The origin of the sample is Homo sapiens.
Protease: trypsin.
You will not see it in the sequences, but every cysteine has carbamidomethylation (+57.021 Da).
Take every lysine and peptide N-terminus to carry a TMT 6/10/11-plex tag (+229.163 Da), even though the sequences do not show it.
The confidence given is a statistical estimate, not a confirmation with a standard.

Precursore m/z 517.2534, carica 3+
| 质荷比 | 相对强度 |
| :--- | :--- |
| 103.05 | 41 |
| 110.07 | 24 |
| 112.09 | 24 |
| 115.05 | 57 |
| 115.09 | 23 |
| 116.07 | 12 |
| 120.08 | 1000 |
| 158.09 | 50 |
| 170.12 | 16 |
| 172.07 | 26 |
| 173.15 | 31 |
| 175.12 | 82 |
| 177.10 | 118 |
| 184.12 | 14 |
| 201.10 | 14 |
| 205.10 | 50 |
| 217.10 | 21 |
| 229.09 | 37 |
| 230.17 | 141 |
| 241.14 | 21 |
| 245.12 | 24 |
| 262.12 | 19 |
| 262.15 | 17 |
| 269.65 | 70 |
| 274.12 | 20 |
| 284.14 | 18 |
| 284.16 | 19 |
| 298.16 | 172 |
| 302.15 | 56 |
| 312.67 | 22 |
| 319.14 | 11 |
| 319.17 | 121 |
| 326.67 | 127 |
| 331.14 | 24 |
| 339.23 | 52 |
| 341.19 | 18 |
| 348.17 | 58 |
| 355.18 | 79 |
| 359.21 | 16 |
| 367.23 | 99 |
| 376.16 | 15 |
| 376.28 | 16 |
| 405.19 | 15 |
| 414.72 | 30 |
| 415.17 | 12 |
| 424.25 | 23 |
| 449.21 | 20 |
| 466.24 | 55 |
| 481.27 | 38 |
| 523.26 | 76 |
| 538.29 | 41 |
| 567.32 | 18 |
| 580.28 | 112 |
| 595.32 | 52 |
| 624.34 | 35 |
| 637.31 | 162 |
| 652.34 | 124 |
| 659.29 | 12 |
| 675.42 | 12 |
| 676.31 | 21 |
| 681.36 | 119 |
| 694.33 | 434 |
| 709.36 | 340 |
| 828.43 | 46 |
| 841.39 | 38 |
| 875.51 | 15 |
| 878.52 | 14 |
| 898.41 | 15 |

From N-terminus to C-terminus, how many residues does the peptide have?
The peptide is 16 residues long.

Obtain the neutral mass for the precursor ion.
A neutral mass of 1548.738 Da follows from (m/z − 1.00728) × 3.

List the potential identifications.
{"HGGGGGGFGGGGFGSR": "almost certain"}

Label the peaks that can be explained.
y1: 175.12
y2: 262.15
y3: 319.17
y4: 466.24
y5: 523.26
y6: 580.28
y7: 637.31
y8: 694.33
y9: 841.39
y10: 898.41
b1: 367.23
b1++: 184.12
b2: 424.25
b3: 481.27
b3++: 241.14
b4: 538.29
b4++: 269.65
b5: 595.32
b5++: 298.16
b6: 652.34
b6++: 326.67
b7: 709.36
b7++: 355.18
y1-NH3: 158.09
y2-NH3: 245.12
y3-NH3: 302.15
y4-NH3: 449.21
y8-H2O: 676.31
a1: 339.23
a5: 567.32
a6: 624.34
a7: 681.36
int(GG): 115.05
int(GGG): 172.07
int(GF-CO): 177.10
int(GF): 205.10
int(GGGG): 229.09
int(GGF): 262.12
int(GGGF): 319.14
immonium H: 110.07
immonium R-NH3: 112.09
immonium F: 120.08
intact tag: 230.17

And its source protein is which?
Keratin, type II cytoskeletal 2 epidermal (KRT2, P35908), residues 46 to 61.